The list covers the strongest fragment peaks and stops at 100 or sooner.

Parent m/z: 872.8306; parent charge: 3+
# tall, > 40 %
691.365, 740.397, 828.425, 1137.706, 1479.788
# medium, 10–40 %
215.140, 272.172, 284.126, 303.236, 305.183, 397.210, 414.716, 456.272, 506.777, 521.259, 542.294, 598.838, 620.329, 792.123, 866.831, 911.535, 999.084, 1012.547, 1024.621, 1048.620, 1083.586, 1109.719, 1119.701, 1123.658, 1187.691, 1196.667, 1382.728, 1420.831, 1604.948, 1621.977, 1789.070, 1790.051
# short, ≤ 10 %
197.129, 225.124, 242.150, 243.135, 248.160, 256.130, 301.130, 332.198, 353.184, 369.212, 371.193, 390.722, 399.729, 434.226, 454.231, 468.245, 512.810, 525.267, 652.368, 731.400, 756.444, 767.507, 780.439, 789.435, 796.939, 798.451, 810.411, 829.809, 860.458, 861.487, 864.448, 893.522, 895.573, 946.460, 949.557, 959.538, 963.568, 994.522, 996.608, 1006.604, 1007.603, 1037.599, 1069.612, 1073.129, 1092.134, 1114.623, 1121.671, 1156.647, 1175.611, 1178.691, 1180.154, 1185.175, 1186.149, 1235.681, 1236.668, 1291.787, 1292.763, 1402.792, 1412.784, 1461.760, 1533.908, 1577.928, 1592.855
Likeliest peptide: EIQTAVRLLLPGELAK[Propionyl]HAVSEGTK
P(correct): 90%
Explained intensity: 80%
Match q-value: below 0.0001
Measured neutral mass: 2615.470 Da
Peak identities: 248.160: y2, 305.183: y3, 434.226: y4, 521.259: y5, 620.329: y6, 691.365: y7, 828.425: y8, 414.716: y8++, 1012.547: y9, 506.777: y9++, 1083.586: y10, 542.294: y10++, 1196.667: y11, 598.838: y11++, 1382.728: y13, 1479.788: y14, 740.397: y14++, 796.939: y15++, 1037.599: y19++, 1073.129: y20++, 1123.658: y21++, 1187.691: y22++, 792.123: y22+++, 243.135: b2, 371.193: b3, 798.451: b7, 399.729: b7++, 911.535: b8, 456.272: b8++, 1024.621: b9, 512.810: b9++, 1137.706: b10, 1291.787: b12, 1420.831: b13, 1533.908: b14, 1604.948: b15, 1789.070: b16, 963.568: b17++, 999.084: b18++, 1048.620: b19++, 1092.134: b20++, 1156.647: b21++, 1185.175: b22++, 1235.681: b23++, 810.411: y8-H2O, 225.124: b2-H2O, 353.184: b3-H2O, 454.231: b4-H2O, 525.267: b5-H2O, 780.439: b7-H2O, 390.722: b7-H2O++, 893.522: b8-H2O, 1006.604: b9-H2O, 1007.603: b9-NH3, 1119.701: b10-H2O, 215.140: a2, 866.831: p-H2O+++, 242.150: int IQ, 284.126: int PGE, 397.210: int LPGE, 468.245: int PGELA, 652.368: int PGELAK[Propionyl]

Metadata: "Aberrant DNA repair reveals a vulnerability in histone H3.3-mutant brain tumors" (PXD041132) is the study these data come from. The sample material stems from Homo sapiens. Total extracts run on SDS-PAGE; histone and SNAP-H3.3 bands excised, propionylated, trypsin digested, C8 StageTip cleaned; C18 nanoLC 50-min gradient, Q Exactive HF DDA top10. Conditions of this sample: strain: U2OS; material: cells (histone gel bands from total extract). Protease: trypsin. Instrument used: Q Exactive HF. Fragmentation used: HCD.